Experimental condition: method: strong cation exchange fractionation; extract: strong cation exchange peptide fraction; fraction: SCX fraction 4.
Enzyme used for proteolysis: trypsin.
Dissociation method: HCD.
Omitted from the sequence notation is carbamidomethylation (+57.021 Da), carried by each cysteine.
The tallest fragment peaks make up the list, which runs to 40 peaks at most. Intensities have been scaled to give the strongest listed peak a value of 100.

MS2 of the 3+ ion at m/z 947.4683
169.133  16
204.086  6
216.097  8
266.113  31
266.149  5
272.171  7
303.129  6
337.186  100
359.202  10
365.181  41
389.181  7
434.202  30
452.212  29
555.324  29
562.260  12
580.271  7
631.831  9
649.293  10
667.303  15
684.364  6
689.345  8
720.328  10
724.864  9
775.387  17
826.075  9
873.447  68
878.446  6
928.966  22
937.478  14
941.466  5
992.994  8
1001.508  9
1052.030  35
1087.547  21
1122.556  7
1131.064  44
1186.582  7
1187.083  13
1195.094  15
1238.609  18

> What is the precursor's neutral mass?
Take the m/z, subtract 1.00728, multiply what remains by 3, and you get 2839.383 Da.

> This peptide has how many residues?
27 residues.

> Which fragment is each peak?
272.171  y2
359.202  y3
555.324  y5
684.364  y6
878.446  y8
631.831  y11^2+
689.345  y12^2+
724.864  y13^2+
775.387  y14^2+
873.447  y16^2+
937.478  y17^2+
1001.508  y18^2+
1052.030  y19^2+
1087.547  y20^2+
1131.064  y21^2+
1195.094  y22^2+
1238.609  y23^2+
266.113  b3
365.181  b4
452.212  b5
580.271  b6
667.303  b7
928.966  y17-NH3^2+
992.994  y18-NH3^2+
1122.556  y21-NH3^2+
1186.582  y22-NH3^2+
434.202  b5-H2O
562.260  b6-H2O
649.293  b7-H2O
720.328  b8-H2O
337.186  a4
941.466  parent-H2O^3+
216.097  internal SQ
303.129  internal SQS
1187.083  y22-NH3^2+ isotope

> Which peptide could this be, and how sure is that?
[Gln->pyro-Glu]-QGPVSQSATQQPVTADKQQGHEPVSPR (high, 99%)

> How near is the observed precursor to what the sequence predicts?
Calculated m/z 947.4689 implies an error of -0.6 ppm.